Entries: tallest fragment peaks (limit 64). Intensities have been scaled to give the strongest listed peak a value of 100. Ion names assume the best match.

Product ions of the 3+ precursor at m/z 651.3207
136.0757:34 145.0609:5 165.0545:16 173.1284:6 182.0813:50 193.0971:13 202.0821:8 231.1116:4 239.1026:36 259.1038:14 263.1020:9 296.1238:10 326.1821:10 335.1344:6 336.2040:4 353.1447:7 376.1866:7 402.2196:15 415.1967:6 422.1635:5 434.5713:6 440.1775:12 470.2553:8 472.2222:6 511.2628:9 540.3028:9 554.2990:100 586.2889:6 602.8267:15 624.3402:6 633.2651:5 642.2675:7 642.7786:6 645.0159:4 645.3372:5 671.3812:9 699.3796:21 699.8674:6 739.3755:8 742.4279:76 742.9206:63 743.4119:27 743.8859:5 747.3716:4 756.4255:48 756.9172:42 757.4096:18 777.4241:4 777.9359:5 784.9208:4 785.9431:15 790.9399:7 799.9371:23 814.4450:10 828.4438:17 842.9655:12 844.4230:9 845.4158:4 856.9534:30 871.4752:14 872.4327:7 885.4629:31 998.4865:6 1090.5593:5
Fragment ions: y(3) (326.1821) | y(5) (511.2628) | y(6) (624.3402) | y(7) (739.3755) | b(5) (586.2889) | b(6) (699.3796) | b(9) (998.4865) | a(2) (173.1284) | a(6) (671.3812)
Interpretation: SLDRNLPSDSQDLGQHGL
Estimated confidence: 90%
Next best: none in contention
Mods: none
Chemical formula: C80H130N26O31
Mass error: +0.4 ppm
Share of listed intensity explained: 8%
Source protein: Serglycin (SRGN, P10124)
Position in protein: 135-152
Observed mass: 1950.940 Da
Likely interfering peptide: REEAPSLRPAPPPISGGGY [z=3] - y(1) (182.0813) | y(2) (239.1026) | y(3) (296.1238) | y(4) (353.1447) | b(3) (415.1967) | y(5) (440.1775) | y(8) (747.3716) | y(9) (844.4230)

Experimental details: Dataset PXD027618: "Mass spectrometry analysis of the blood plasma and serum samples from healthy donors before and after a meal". The material is from Homo sapiens. Recorded for this sample: material: blood serum; clinical group: healthy; extract: endogenous peptides (below 10 kDa ultrafiltrate, C18 desalted). No digest: the peptides were measured without adding a protease. The instrument used was Q Exactive HF.